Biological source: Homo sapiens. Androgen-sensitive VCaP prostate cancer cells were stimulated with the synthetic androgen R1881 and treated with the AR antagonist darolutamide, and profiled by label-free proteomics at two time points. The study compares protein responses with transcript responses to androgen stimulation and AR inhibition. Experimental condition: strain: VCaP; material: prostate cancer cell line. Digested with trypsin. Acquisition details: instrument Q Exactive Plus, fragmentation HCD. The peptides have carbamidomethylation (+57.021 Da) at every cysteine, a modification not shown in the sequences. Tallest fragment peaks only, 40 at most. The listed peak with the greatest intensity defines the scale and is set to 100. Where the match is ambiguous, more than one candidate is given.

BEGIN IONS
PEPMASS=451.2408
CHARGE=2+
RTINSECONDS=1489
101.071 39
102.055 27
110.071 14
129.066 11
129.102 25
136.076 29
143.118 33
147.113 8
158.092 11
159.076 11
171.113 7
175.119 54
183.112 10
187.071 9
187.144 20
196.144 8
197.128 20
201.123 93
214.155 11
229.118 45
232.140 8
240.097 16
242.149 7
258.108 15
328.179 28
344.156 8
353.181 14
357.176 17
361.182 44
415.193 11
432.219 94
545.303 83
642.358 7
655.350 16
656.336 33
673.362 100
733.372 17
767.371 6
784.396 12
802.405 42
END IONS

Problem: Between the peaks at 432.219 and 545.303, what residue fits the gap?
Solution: It works out to 113.084, which fits leucine or isoleucine (L/I) (residue mass 113.084).

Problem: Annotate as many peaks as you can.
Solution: y_1 at 175.12 | y_3 at 361.18 | y_4 at 432.22 | y_5 at 545.30 | y_6 at 673.36 | y_7 at 802.41 | b_2 at 229.12 | b_3 at 357.18 | y_1-NH3 at 158.09 | y_3-NH3 at 344.16 | y_4-NH3 at 415.19 | y_6-H2O at 655.35 | y_6-NH3 at 656.34 | y_6-H2O++ at 328.18 | y_7-H2O at 784.40 | a_2 at 201.12 | int AG at 129.07 | int GE-CO at 159.08 | int GE at 187.07 | int QL-CO at 214.16 | int EQ-H2O at 240.10 | int QL at 242.15 | int EQ at 258.11 | immonium Q at 101.07 | immonium E at 102.06

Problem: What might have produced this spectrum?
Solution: VEQLAGER - 99%

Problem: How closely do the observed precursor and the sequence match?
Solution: Compared with the calculated m/z (451.2405), the error amounts to +0.6 ppm.

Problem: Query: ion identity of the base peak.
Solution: The ion observed at m/z 673.362 is y_6. It represents the last 6 residues (QLAGER), charge 1+.

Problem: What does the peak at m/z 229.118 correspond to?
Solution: Identity of m/z 229.118: b_2 - the first 2 residues (VE), charge 1+.

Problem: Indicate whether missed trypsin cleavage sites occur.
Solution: None present.